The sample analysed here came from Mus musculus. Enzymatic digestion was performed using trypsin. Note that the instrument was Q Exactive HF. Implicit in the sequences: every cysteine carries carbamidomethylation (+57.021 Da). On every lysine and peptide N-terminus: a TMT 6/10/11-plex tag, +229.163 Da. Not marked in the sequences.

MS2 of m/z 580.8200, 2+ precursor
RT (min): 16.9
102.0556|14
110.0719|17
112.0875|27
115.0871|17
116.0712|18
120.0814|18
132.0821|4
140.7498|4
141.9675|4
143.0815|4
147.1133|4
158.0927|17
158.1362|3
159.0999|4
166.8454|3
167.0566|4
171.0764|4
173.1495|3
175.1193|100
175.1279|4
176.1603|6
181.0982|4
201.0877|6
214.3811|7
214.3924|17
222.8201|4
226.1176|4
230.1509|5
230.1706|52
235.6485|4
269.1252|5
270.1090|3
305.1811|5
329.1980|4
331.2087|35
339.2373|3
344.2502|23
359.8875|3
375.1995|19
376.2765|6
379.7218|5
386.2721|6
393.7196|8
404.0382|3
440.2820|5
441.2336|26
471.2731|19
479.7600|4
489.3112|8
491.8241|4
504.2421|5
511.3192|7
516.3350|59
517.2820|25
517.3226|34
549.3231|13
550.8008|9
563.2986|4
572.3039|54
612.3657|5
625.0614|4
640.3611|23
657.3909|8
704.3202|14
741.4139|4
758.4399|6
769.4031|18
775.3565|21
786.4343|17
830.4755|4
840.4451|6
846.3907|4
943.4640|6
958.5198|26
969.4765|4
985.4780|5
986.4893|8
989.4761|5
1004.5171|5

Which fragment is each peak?
175.12: y1; 375.20: y3; 504.24: y4; 704.32: y6; 775.36: y7; 386.27: b1; 657.39: b4; 329.20: b4^2; 786.43: b5; 393.72: b5^2; 158.09: y1-17; 440.28: b2-17; 511.32: b3-17; 640.36: b4-17; 769.40: b5-17; 840.45: b6-17; 969.48: b7-17; 758.44: a5; 572.30: p-17^2; 102.06: Imm-E; 112.09: Imm-R-17; 230.17: intact tag

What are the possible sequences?
RAAEEAER
Conf.: 90%
Runners-up: none found

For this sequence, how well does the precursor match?
theoretical_mz=580.8147; error=+9.1 ppm.